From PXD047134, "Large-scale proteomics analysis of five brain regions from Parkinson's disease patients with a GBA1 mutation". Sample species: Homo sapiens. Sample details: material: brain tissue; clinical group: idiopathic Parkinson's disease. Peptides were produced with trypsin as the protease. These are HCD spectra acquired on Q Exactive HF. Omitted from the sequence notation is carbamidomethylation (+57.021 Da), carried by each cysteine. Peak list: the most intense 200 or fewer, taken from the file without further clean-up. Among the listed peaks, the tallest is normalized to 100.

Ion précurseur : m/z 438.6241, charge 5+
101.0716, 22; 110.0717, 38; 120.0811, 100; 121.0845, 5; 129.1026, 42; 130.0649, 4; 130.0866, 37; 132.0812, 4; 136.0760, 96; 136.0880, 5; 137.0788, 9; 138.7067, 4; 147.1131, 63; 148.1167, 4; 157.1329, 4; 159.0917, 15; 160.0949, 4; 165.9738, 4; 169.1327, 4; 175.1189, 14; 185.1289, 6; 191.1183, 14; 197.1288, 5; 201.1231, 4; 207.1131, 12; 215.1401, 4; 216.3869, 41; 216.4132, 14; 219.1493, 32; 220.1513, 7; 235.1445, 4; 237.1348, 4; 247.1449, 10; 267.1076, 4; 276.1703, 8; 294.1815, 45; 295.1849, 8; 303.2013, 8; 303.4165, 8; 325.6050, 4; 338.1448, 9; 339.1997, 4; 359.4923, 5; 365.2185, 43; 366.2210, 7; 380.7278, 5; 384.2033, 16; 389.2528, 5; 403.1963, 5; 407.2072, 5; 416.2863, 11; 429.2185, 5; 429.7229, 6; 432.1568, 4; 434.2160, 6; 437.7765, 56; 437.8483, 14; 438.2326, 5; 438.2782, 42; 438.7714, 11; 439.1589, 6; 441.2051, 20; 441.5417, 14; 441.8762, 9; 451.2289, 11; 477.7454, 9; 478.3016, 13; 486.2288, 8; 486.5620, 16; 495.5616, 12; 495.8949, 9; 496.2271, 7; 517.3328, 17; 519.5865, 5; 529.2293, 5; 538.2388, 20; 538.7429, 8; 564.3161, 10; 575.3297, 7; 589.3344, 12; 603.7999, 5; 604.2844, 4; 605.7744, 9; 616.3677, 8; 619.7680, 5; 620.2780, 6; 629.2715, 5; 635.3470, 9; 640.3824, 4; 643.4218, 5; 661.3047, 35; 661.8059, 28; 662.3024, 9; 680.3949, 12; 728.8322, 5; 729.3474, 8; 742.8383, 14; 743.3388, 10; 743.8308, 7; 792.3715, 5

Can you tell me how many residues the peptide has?
A total of 19 residues.

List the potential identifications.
{"FVHTSFHGVGHDYVQLAFK": "very high, 99%"}

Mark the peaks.
147.11 [y1+ +K], 294.18 [y2+ +F], 365.22 [y3+ +A], 478.30 [y4+ +L], 247.14 [b2+ +FV], 384.20 [b3+ +H], 603.80 [b11++], 661.30 [b12++ +D], 441.21 [b12+++], 742.84 [b13++ +Y], 495.56 [b13+++], 792.37 [b14++ +V], 129.10 [y1-H2O+], 130.09 [y1-NH3+], 276.17 [y2-H2O+], 589.33 [y5-NH3+], 219.15 [a2+], 157.13 [internal-LA-CO], 185.13 [internal-LA], 237.13 [internal-VH], 101.07 [Imm-Q], 110.07 [Imm-H], 120.08 [Imm-F], 136.08 [Imm-Y], 121.08 [Imm-F 13C], 137.08 [Imm-Y 13C], 148.12 [y1+ 13C], 220.15 [a2+ 13C], 295.18 [y2+ 13C], 366.22 [y3+ 13C], 441.54 [b12+++ 13C], 441.88 [b12+++ 13C2], 495.89 [b13+++ 13C], 496.23 [b13+++ 13C2], 661.81 [b12++ 13C], 662.30 [b12++ 13C2], 743.34 [b13++ 13C]

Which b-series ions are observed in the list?
b2, b3, b11, b12, b13 and b14.